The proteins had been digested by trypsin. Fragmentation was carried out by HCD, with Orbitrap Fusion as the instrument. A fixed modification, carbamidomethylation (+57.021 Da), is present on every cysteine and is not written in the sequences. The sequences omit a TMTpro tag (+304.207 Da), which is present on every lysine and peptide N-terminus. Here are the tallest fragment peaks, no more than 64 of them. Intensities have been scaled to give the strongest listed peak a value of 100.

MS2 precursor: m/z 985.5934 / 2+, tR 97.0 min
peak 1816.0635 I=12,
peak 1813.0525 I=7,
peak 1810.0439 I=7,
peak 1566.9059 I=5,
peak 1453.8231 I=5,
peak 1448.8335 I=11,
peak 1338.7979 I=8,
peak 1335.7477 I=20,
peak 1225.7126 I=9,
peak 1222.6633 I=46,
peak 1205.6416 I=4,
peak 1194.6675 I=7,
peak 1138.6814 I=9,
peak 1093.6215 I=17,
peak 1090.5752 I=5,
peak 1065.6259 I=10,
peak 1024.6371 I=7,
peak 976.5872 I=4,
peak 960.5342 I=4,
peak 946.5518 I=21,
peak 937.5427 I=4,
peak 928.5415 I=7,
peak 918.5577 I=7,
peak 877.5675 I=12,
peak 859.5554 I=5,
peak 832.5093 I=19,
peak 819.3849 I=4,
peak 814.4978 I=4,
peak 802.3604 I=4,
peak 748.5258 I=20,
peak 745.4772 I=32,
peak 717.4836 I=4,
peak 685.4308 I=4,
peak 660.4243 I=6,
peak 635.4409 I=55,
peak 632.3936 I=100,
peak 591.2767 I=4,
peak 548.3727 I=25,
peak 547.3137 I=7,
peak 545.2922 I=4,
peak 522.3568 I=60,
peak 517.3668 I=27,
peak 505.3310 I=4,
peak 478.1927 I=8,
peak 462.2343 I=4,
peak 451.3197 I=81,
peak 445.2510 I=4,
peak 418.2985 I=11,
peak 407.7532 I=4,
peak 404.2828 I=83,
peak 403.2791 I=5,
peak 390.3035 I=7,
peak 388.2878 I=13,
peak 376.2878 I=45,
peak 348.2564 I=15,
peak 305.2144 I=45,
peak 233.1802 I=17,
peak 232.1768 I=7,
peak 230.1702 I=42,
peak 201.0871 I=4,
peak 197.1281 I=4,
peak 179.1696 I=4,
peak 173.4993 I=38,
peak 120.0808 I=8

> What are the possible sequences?
VLDLSNFEILAK
Assignment confidence: firm

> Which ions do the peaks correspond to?
632.3936  b3
404.2828  b1
451.3197  y1
522.3568  y2
635.4409  y3
1222.6633  b8
376.2878  a1
305.2144  intact tag
745.4772  b4
517.3668  b2
946.5518  b6
748.5258  y4
1335.7477  b9
832.5093  b5
1093.6215  b7
877.5675  y5
1448.8335  b10
1065.6259  a7
1138.6814  y7
1225.7126  y8
1338.7979  y9
478.1927  internal SNFE
120.0808  imm(F)
918.5577  a6
928.5415  b6-H2O
1024.6371  y6
1194.6675  a8
1566.9059  y11
1453.8231  y10
859.5554  y5-H2O
462.2343  internal LSNF
717.4836  a4
976.5872  prec-H2O^2+
814.4978  b5-H2O
1205.6416  b8-NH3
505.3310  y2-NH3

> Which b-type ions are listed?
b1, b2, b3, b4, b5, b6, b7, b8, b9 and b10.

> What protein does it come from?
Dual E2 ubiquitin-conjugating enzyme/E3 ubiquitin-protein ligase BIRC6 (Birc6, A0A0G2JZ53), residues 974 to 985.

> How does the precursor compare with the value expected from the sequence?
The mass error is -1.1 ppm, as the calculated m/z is 985.5945.